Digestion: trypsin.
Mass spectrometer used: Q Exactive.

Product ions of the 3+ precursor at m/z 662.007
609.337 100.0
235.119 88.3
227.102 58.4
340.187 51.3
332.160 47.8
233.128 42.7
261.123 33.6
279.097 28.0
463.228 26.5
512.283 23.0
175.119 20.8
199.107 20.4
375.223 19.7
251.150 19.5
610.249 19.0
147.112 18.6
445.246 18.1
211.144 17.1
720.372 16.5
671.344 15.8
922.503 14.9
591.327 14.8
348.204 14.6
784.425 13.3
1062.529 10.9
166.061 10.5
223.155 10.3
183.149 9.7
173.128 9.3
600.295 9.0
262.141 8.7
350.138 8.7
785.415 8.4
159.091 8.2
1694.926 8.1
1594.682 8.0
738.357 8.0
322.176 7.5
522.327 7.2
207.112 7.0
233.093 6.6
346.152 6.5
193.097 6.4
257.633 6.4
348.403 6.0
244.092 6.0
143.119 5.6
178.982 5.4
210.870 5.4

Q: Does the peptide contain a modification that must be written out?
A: No, nothing to report.

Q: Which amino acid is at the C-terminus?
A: K (lysine).

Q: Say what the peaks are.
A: 147.112 (y1) | 262.141 (y2) | 375.223 (y3) | 512.283 (y4) | 609.337 (y5) | 922.503 (y8) | 211.144 (b2) | 340.187 (b3) | 784.425 (b7) | 1062.529 (b9) | 591.327 (y5-H2O) | 720.372 (y6-H2O) | 322.176 (b3-H2O) | 183.149 (a2) | 332.160 (int(PYA)) | 348.204 (int(PHI)) | 350.138 (int(AYD)) | 445.246 (int(LPYA)) | 463.228 (int(PHID)) | 610.249 (int(PYAYD)) | 671.344 (int(PELPYA))

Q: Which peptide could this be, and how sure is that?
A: LPELPYAYDALEPHIDK
Probability: 0.99

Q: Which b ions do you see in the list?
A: b2, b3, b7 and b9.

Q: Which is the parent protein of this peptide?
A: Superoxide dismutase (sodA, A0A0B6ALC7), residues 5 to 21.

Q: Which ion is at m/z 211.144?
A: The peak at m/z 211.144 is the ion b2, which here means the first 2 residues (LP), charge 1+.